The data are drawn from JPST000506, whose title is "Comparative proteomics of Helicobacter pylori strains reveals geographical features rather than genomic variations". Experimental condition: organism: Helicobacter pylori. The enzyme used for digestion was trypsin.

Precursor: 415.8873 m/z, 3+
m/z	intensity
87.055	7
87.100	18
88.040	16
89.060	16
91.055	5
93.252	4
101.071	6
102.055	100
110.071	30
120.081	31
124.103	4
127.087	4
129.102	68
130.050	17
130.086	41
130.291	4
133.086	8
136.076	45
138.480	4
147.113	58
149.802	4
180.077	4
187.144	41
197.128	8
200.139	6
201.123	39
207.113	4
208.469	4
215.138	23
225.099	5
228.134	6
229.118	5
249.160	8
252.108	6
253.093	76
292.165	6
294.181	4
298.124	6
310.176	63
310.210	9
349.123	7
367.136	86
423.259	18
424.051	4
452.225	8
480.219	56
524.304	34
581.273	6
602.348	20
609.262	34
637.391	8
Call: DHNIEITLYK (confidence 99%)
Molecular formula: C56H88N14O18; Intensity explained: 78%; Bonds covered: 8 of 9; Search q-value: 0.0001; Measured neutral mass: 1244.640 Da
Interpreted peaks: imm N at 87.055, a1 at 88.040, imm E at 102.055, imm H at 110.071, y1-H2O at 129.102, y1-NH3 at 130.086, imm Y at 136.076, y1 at 147.113, internal-IT-CO at 187.144, internal-IT-H2O at 197.128, internal-NI-CO at 200.139, internal-IT at 215.138, a2 at 225.099, internal-NI at 228.134, internal-HN at 252.108, b2 at 253.093, y2-H2O at 292.165, y2 at 310.176, b3-H2O at 349.123, b3 at 367.136, y3 at 423.259, a4 at 452.225, b4 at 480.219, y4 at 524.304, b5 at 609.262, y5 at 637.391